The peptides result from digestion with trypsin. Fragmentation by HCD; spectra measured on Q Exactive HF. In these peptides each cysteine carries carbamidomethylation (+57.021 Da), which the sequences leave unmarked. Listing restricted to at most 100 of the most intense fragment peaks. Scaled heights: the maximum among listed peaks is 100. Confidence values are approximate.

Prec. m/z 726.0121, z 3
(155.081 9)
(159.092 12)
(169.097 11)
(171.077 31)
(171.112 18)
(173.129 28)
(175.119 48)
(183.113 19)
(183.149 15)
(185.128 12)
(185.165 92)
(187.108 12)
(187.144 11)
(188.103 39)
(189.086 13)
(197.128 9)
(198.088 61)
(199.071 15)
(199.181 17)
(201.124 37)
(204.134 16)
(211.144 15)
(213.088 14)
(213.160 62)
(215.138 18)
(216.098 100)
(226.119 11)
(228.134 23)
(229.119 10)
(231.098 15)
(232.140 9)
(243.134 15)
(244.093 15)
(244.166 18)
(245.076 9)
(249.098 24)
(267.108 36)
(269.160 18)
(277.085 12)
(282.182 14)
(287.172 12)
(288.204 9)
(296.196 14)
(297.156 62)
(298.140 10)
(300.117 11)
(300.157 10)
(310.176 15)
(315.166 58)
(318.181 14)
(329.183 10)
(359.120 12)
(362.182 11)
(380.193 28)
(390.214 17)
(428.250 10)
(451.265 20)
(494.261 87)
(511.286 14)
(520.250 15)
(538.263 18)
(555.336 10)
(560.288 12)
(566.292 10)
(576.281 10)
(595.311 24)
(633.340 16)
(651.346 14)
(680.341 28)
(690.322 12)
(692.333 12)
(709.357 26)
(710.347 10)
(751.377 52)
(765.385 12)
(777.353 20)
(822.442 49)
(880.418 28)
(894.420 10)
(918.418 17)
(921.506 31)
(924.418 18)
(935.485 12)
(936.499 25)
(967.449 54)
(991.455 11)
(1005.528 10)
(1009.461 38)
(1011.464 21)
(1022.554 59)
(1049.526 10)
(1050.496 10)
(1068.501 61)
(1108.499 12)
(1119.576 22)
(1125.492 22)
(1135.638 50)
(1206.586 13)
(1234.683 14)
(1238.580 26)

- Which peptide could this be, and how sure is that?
  EHLASLNEDVTSEANDYLR
Probability correct: 0.99

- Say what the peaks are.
  175.119 -> y1 +R; 288.204 -> y2 +L; 451.265 -> y3 +Y; 566.292 -> y4 +D; 680.341 -> y5 +N; 751.377 -> y6 +A; 880.418 -> y7 +E; 967.449 -> y8 +S; 1068.501 -> y9 +T; 267.108 -> b2 +EH; 380.193 -> b3 +L; 226.119 -> b4(2+) +A; 538.263 -> b5 +S; 651.346 -> b6 +L; 765.385 -> b7 +N; 894.420 -> b8 +E; 1009.461 -> b9 +D; 1050.496 -> y9-H2O; 249.098 -> b2-H2O; 362.182 -> b3-H2O; 520.250 -> b5-H2O; 633.340 -> b6-H2O; 991.455 -> b9-H2O; 297.156 -> int(SLN-H2O); 315.166 -> int(SLN); 359.120 -> int(NED)
Probable second peptide in the scan: IVLNSFSNGEWGK, 2+, precursor 725.87. Ions: 204.134 -> y2; 213.160 -> b2; 390.214 -> y3; 576.281 -> y5; 690.322 -> y6; 777.353 -> y7; 924.418 -> y8; 1125.492 -> y10; 1238.580 -> y11